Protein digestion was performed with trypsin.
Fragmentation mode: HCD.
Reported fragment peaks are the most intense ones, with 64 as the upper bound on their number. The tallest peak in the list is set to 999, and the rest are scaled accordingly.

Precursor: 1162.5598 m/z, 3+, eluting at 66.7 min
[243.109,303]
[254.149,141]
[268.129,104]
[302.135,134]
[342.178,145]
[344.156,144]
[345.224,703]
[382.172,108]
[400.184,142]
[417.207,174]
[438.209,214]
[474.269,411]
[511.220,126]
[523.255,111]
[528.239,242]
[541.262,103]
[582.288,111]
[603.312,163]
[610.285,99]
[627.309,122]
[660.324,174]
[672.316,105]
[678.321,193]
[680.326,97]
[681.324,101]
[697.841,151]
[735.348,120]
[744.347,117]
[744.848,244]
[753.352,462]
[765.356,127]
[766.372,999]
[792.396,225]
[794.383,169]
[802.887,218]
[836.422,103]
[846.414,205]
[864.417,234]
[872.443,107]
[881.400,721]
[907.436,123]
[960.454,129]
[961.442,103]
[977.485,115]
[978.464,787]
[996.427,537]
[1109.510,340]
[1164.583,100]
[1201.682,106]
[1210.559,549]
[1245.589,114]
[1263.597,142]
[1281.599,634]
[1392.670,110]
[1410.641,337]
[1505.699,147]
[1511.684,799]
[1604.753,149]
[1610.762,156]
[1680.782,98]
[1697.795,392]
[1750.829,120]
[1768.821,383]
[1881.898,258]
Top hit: AN(deam)GPTVHSVNPSTNQVIASVTEATLDDYEEGLR [0.55]
Observed mass: 3484.658 Da
Annotation:
internal NQ: 243.11
internal TEA: 302.14
internal NQV: 342.18
internal TNQ: 344.16
y_3+: 345.22
internal NPST: 400.18
internal HSVN: 438.21
y_4+: 474.27
b_6-H2O+: 523.26
internal PSTNQ: 528.24
b_6+: 541.26
y_5+: 603.31
internal PSTNQV: 627.31
b_7+: 678.32
b_15-H2O++: 744.35
b_15++: 753.35
b_8+: 765.36
y_6+: 766.37
b_16++: 802.89
a_9+: 836.42
b_9-H2O+: 846.41
b_9+: 864.42
y_7+: 881.40
b_10-H2O+: 960.45
b_10-NH3+: 961.44
b_10+: 978.46
y_8+: 996.43
y_9+: 1109.51
y_10+: 1210.56
b_13-H2O+: 1245.59
b_13+: 1263.60
y_11+: 1281.60
y_12+: 1410.64
b_15+: 1505.70
y_13+: 1511.68
b_16+: 1604.75
y_14+: 1610.76
y_15+: 1697.80
y_16-H2O+: 1750.83
y_16+: 1768.82
y_17+: 1881.90